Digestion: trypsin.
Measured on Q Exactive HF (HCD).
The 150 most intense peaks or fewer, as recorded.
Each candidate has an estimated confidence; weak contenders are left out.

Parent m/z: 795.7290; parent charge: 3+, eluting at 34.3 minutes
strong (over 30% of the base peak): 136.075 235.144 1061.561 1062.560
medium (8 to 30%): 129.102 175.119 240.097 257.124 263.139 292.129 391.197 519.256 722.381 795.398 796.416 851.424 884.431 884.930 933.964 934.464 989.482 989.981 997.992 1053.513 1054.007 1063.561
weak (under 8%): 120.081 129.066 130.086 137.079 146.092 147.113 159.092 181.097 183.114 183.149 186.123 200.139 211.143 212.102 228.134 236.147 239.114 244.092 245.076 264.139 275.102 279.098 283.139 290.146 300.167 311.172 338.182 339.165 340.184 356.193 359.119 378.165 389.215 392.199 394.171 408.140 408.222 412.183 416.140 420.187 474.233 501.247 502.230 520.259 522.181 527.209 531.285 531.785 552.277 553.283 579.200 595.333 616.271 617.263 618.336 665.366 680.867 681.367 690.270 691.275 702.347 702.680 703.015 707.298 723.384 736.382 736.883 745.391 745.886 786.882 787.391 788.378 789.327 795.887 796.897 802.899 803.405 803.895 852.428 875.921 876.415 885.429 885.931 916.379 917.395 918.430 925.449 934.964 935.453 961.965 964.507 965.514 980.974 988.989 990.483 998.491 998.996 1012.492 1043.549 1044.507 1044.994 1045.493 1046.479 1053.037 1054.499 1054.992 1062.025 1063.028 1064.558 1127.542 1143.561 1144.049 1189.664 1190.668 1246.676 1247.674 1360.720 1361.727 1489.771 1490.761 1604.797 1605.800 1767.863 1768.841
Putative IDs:
1) VYQQVYDENGKPIEGLYVDR - almost certain, 99%
Elemental formula: C107H161N27O35
Calculated monoisotopic mass: 2384.1648 Da
Precursor error: +0.1 ppm
Share of listed intensity explained: 74%
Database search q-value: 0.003
Fragment assignments:
m/z 136.075: imm(Y)
m/z 137.079: imm(Y) iso1
m/z 175.119: y1
m/z 183.149: internal PI-CO
m/z 186.123: internal GK
m/z 200.139: internal QV-CO
m/z 211.143: internal PI
m/z 228.134: internal QV
m/z 235.144: a2
m/z 236.147: a2 iso1
m/z 244.092: internal EN
m/z 245.076: internal DE
m/z 257.124: internal QQ
m/z 263.139: b2
m/z 264.139: b2 iso1
m/z 279.098: internal YD
m/z 290.146: y2
m/z 292.129: internal YQ
m/z 300.167: internal NGK
m/z 340.184: internal PIE
m/z 356.193: internal QQV
m/z 359.119: internal DEN
m/z 378.165: internal VYD
m/z 389.215: y3
m/z 391.197: b3
m/z 392.199: b3 iso1
m/z 408.140: internal YDE
m/z 416.140: internal DENG
m/z 420.187: internal YQQ
m/z 501.247: b4-H2O
m/z 502.230: b4-NH3
m/z 519.256: b4
m/z 520.259: b4 iso1
m/z 522.181: internal YDEN
m/z 531.285: y9²⁺
m/z 531.785: y9²⁺ iso1
m/z 552.277: y4
m/z 553.283: y4 iso1
m/z 595.333: y10²⁺
m/z 665.366: y5
m/z 680.867: y12²⁺
m/z 681.367: y12²⁺ iso1
m/z 722.381: y6
m/z 723.384: y6 iso1
m/z 736.382: y13-H2O²⁺
m/z 736.883: y13-H2O²⁺ iso1
m/z 745.391: y13²⁺
m/z 802.899: y14²⁺
m/z 803.405: y14²⁺ iso1
m/z 851.424: y7
m/z 852.428: y7 iso1
m/z 875.921: y15-NH3²⁺
m/z 876.415: y15-NH3²⁺ iso1
m/z 884.431: y15²⁺
m/z 884.930: y15²⁺ iso1
m/z 885.429: y15²⁺ iso2
m/z 885.931: y15²⁺ iso3
m/z 925.449: y16-NH3²⁺
m/z 933.964: y16²⁺
m/z 934.464: y16²⁺ iso1
m/z 934.964: y16²⁺ iso2
m/z 964.507: y8
m/z 965.514: y8 iso1
m/z 988.989: y17-H2O²⁺
m/z 989.482: y17-NH3²⁺
m/z 989.981: y17-NH3²⁺ iso1
m/z 990.483: y17-NH3²⁺ iso2
m/z 997.992: y17²⁺
m/z 998.491: y17²⁺ iso1
m/z 998.996: y17²⁺ iso2
m/z 1043.549: y9-H2O
m/z 1053.513: y18-NH3²⁺
m/z 1054.007: y18-NH3²⁺ iso1
m/z 1061.561: y9
m/z 1062.025: y18²⁺
m/z 1062.560: y9 iso1
m/z 1063.561: y9 iso2
m/z 1064.558: y9 iso3
m/z 1143.561: y19²⁺
m/z 1189.664: y10
m/z 1190.668: y10 iso1
m/z 1246.676: y11
m/z 1247.674: y11 iso1
m/z 1360.720: y12
m/z 1361.727: y12 iso1
m/z 1489.771: y13
m/z 1604.797: y14
m/z 1605.800: y14 iso1
m/z 1767.863: y15